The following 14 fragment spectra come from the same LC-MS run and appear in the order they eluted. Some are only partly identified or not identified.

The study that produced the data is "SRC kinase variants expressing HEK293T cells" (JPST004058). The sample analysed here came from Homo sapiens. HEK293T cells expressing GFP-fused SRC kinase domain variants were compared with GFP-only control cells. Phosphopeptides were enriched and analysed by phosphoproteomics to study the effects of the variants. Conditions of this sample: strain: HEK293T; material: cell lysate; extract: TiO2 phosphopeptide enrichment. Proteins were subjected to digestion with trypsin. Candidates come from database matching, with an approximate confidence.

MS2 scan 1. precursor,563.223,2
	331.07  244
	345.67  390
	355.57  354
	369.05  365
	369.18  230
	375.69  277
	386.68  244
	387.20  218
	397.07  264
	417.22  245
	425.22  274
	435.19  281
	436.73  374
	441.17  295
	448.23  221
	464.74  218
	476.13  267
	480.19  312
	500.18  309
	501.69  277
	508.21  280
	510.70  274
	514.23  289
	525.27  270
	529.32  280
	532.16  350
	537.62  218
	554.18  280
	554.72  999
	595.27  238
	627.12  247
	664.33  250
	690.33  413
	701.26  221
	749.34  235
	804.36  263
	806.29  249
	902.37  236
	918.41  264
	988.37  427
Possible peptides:
#1 HSTVQHSY(+79.97)S - 0.98
Molecular formula: C44H65N14O19P | Monoisotopic mass: 1124.4288 Da | Protein: Desmoglein-2 (DSG2, Q14126) | Protein positions: 1110-1118 | Taxon: Homo sapiens | Precursor neutral mass: 1124.431 Da
Identified fragments:
988.37,y8
425.22,b4
690.33,b6
345.67,b6^2
510.70,b8^2
331.07,y2-18
501.69,b8-18^2
514.23,precursor-98^2

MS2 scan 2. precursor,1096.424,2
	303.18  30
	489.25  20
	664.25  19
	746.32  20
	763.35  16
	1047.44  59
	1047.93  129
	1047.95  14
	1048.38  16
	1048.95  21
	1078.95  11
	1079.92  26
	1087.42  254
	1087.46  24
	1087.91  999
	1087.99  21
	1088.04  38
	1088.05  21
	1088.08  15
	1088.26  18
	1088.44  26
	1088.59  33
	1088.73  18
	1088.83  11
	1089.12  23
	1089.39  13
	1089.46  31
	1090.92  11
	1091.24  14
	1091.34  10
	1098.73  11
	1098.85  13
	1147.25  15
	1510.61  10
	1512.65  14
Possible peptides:
#1 QRSDDES(+79.97)PSTSSGSSDADQR - 0.10
#2 QRSDDESPSTS(+79.97)SGSSDADQR - 0.10
#3 QRSDDESPSTSSGS(+79.97)SDADQR - 0.10
#4 QRSDDESPSTSS(+79.97)GSSDADQR - 0.10
#5 anything else - 0.60
Same sequence; the site is what is uncertain.
Precursor neutral mass: 2190.833 Da
Identified fragments, assuming the first:
303.18,y2
489.25,y4
1047.44,precursor-98^2
1087.42,precursor-18^2
1087.91,precursor-17^2
1047.93,precursor-98^2 13C

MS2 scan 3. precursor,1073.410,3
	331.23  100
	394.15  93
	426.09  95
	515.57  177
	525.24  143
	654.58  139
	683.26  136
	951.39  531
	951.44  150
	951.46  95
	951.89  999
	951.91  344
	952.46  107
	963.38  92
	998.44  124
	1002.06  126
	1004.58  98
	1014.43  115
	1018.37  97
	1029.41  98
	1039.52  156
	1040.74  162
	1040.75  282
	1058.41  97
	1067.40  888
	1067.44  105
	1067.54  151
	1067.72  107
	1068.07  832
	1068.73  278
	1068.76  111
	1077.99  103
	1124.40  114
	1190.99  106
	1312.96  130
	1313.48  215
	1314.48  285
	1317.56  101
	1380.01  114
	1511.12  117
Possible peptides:
#1 ETQTHENMSQLS(+79.97)EEEQNKDY(+79.97)QDC(+57.02)SK - 0.25
#2 ETQTHENMSQLSEEEQNKDY(+79.97)QDC(+57.02)S(+79.97)K - 0.15
#3 ETQTHENMSQLS(+79.97)EEEQNKDYQDC(+57.02)S(+79.97)K - 0.10
#4 anything else - 0.50
Same sequence; the site is what is uncertain.
Precursor neutral mass: 3217.208 Da
Identified fragments, assuming the first:
683.26,y10^2
1124.40,y17^2
1380.01,y21^2
1058.41,b9
1040.75,precursor-98^3
1067.40,precursor-18^3
1067.72,precursor-17^3
426.09,int. S(+79.97)EE

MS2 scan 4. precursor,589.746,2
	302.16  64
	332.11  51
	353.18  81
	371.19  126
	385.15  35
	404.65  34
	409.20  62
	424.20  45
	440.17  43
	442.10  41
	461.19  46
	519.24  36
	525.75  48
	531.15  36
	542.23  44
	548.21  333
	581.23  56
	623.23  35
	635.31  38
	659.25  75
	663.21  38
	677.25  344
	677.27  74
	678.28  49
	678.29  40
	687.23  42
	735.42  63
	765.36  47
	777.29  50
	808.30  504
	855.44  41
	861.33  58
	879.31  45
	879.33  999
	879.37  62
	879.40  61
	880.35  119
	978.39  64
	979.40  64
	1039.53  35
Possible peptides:
#1 EAVAMESY(+79.97)AK - 0.99
Molecular formula: C47H76N11O20PS | Monoisotopic mass: 1177.4726 Da | Protein: T-complex protein 1 subunit beta (CCT2, P78371) | Protein positions: 432-441 | Taxon: Homo sapiens | Precursor neutral mass: 1177.477 Da
Identified fragments:
548.21,y4
677.25,y5
808.30,y6
404.65,y6^2
879.33,y7
440.17,y7^2
978.39,y8
371.19,b4
659.25,y5-18
861.33,y7-18
353.18,b4-18
581.23,precursor-17^2
531.15,int. ESY(+79.97)A
979.40,y8 13C

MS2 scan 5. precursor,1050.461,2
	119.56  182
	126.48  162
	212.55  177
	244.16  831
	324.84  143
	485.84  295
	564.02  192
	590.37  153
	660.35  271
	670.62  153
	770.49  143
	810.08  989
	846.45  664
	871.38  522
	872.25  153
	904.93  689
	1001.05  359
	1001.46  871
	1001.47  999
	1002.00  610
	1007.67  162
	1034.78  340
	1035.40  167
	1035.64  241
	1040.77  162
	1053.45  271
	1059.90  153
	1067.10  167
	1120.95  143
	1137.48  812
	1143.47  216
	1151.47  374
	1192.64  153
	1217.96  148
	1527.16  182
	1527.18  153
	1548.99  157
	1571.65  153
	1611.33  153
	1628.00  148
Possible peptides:
#1 KANDEANQS(+79.97)DTSVSLSEPK - 0.50
#2 KANDEANQSDT(+79.97)SVSLSEPK - 0.10
#3 anything else - 0.40
Same sequence; the site is what is uncertain.
Precursor neutral mass: 2098.907 Da
Identified fragments, assuming the first:
244.16,y2
660.35,y6
846.45,y8
871.38,b8
1001.47,precursor-98^2

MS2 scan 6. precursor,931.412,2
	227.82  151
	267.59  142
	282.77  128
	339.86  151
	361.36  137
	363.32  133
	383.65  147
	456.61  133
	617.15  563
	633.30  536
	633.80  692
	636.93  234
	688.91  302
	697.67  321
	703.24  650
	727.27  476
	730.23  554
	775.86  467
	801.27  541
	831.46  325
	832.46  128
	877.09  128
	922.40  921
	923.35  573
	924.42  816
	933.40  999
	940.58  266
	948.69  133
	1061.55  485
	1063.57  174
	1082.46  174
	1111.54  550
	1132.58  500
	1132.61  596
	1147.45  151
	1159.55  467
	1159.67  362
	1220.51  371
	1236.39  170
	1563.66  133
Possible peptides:
#1 EY(+79.97)DELAETQGKLEEK - 0.90
Molecular formula: C76H121N18O34P | Monoisotopic mass: 1860.8030 Da | Protein: Lysine-specific histone demethylase 1A (KDM1A, O60341) | Protein positions: 493-507 | Taxon: Homo sapiens | Precursor neutral mass: 1860.809 Da
Identified fragments:
831.46,y7
1061.55,y9
1132.58,y10
617.15,b4
730.23,b5
801.27,b6
922.40,precursor-18^2

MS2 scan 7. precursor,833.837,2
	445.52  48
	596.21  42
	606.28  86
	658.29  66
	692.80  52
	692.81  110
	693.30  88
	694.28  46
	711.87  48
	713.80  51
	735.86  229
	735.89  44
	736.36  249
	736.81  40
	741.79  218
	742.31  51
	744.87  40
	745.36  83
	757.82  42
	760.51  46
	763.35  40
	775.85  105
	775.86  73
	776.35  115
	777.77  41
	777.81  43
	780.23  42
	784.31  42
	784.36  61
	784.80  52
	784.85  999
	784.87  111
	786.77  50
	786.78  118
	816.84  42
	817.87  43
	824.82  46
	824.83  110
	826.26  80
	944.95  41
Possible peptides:
#1 SPS(+79.97)RSS(+79.97)WLSTEGGR - 0.15
#2 SPS(+79.97)RS(+79.97)SWLSTEGGR - 0.15
#3 SPSRS(+79.97)S(+79.97)WLSTEGGR - 0.10
#4 anything else - 0.60
Same sequence; the site is what is uncertain.
Precursor neutral mass: 1665.659 Da
Identified fragments, assuming the first:
606.28,y6
658.29,y11^2
741.79,y12^2
692.80,y12-98^2
784.85,precursor-98^2
824.83,precursor-18^2
693.30,y12-98^2 13C

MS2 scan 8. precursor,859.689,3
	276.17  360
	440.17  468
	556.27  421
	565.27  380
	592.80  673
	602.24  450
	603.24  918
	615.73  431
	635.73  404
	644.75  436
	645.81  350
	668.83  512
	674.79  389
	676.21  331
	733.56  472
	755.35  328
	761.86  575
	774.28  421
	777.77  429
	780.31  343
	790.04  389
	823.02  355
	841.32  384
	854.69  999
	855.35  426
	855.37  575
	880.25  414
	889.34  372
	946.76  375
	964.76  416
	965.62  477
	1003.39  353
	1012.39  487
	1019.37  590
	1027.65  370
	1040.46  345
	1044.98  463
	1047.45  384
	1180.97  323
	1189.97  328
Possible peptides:
#1 KAPGSDPFMSSGQGPNGGMGDPY(+79.97)SR - 0.90
Molecular formula: C104H158N31O40PS2 | Monoisotopic mass: 2576.0461 Da | Protein: AT-rich interactive domain-containing protein 1A (ARID1A, O14497) | Protein positions: 1238-1262 | Taxon: Homo sapiens | Precursor neutral mass: 2576.045 Da
Identified fragments:
602.24,y4
774.28,y6
1019.37,y9
615.73,y11^2
780.31,y15^2
889.34,y17^2
556.27,b6
635.73,y12-17^2
1180.97,y23-17^2

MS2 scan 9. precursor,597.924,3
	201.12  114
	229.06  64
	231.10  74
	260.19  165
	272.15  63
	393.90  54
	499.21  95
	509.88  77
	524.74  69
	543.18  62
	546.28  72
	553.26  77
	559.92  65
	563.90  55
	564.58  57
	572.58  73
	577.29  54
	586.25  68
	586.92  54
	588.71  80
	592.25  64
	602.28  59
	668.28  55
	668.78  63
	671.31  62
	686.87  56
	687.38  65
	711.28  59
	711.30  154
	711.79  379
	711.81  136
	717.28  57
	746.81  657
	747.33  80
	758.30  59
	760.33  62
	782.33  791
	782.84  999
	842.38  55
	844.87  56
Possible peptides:
#1 DLAASDDY(+79.97)RGC(+57.02)LDLK - 0.85
#2 anything else - 0.15
Molecular formula: C71H115N20O30PS | Monoisotopic mass: 1790.7546 Da | Protein: Deoxynucleotidyltransferase terminal-interacting protein 1 (DNTTIP1, Q9H147) | Protein positions: 276-290 | Taxon: Homo sapiens | Precursor neutral mass: 1790.750 Da
Identified fragments:
260.19,y2
711.30,y11^2
746.81,y12^2
782.33,y13^2
201.12,a2
592.25,precursor-17^3
782.84,y13^2 13C

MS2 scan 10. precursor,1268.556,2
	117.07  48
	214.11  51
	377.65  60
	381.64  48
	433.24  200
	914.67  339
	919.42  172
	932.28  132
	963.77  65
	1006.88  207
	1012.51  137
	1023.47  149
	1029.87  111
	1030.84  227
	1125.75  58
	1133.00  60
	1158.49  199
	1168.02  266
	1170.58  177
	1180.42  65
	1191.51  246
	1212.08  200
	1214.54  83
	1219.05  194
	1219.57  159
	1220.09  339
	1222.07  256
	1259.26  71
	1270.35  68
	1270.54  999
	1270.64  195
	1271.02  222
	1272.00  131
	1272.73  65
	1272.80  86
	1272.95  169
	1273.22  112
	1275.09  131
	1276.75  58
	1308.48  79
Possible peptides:
#1 GPTTGEGALDLSDVHS(+79.97)PPKS(+79.97)PEGK - 0.45
#2 anything else - 0.55
Precursor neutral mass: 2535.097 Da
Identified fragments:
919.42,y8
1191.51,y22^2
1012.51,b11
1214.54,b13
1158.49,b22-17^2
1219.57,precursor-98^2

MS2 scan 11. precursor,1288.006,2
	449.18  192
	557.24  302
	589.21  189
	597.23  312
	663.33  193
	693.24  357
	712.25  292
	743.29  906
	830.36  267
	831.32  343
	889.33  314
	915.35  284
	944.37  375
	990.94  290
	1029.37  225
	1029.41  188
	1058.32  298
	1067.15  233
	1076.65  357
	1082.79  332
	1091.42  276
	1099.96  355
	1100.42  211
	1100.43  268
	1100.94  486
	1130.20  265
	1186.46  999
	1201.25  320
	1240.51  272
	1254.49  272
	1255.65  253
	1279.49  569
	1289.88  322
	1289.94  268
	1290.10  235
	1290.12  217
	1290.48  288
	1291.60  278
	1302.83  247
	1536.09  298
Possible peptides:
#1 GFGDGYNGYGGGPGGGNFGGS(+79.97)PGYGGGR - 0.30
#2 GFGDGYNGYGGGPGGGNFGGSPGY(+79.97)GGGR - 0.30
#3 anything else - 0.40
Same sequence; the site is what is uncertain.
Precursor neutral mass: 2573.997 Da
Identified fragments, assuming the first:
663.33,y7
944.37,y10
1091.42,y11
597.23,b6
1279.49,precursor-17^2

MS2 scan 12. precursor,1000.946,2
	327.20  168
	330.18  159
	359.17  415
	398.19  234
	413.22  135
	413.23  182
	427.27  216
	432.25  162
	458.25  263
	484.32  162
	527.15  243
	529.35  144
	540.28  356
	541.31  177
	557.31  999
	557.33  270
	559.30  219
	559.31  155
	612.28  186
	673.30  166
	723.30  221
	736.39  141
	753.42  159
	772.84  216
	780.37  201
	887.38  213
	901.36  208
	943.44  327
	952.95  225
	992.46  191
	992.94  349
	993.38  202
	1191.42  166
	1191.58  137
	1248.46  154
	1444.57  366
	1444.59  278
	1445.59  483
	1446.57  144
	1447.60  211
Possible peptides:
#1 QVMVVPVGPTC(+57.02)DEY(+79.97)AQK - 0.85
#2 anything else - 0.15
Molecular formula: C83H134N21O30PS2 | Monoisotopic mass: 1999.8785 Da | Protein: Threonine--tRNA ligase 1, cytoplasmic (TARS1, P26639) | Protein positions: 620-636 | Taxon: Homo sapiens | Precursor neutral mass: 1999.877 Da
Identified fragments:
1191.42,y9
1248.46,y10
1444.59,y12
887.38,y15^2
359.17,b3
458.25,b4
557.31,b5
753.42,b7
540.28,b5-17
736.39,b7-17
330.18,int. VMV
612.28,int. PVGPTC(+57.02)
1445.59,y12 13C

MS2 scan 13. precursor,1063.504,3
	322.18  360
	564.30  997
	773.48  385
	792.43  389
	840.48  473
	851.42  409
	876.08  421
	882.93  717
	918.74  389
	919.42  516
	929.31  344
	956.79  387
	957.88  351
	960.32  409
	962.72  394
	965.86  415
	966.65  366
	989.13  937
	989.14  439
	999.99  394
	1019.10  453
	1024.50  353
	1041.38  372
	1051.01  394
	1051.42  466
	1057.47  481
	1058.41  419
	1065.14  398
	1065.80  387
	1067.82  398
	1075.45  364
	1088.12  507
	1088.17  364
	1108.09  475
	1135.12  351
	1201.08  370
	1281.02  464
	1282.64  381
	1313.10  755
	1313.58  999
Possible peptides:
#1 (-17.03)-QLPLEPES(+79.97)PSGQVGPRPAPPQEESPSSEAK - 0.35
#2 (-17.03)-QLPLEPESPSGQVGPRPAPPQEES(+79.97)PSSEAK - 0.20
#3 anything else - 0.45
Same sequence; the site is what is uncertain.
Precursor neutral mass: 3187.490 Da
Identified fragments, assuming the first:
1024.50,y20^2
1313.10,y25^2
322.18,b3
564.30,b5
1057.47,precursor-18^3

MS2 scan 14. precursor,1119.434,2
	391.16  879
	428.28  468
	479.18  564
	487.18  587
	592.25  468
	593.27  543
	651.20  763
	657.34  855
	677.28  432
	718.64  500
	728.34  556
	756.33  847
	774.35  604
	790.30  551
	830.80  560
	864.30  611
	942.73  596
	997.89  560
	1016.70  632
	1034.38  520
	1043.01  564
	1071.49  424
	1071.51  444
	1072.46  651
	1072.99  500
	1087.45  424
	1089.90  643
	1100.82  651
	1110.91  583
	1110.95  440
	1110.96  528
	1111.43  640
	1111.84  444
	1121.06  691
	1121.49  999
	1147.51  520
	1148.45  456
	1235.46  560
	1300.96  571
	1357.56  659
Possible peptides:
#1 NEENFSC(+57.02)PLC(+57.02)S(+79.97)YTFAYR - 0.65
#2 NEENFSC(+57.02)PLC(+57.02)SY(+79.97)TFAYR - 0.15
#3 anything else - 0.20
Same sequence; the site is what is uncertain.
Protein: Zinc finger E-box-binding homeobox 2 (ZEB2, O60315) | Protein positions: 237-253 | Taxon: Homo sapiens | Precursor neutral mass: 2236.853 Da
Identified fragments, assuming the first:
657.34,y5
1357.56,y10
997.89,y15^2
487.18,b4
1110.91,precursor-17^2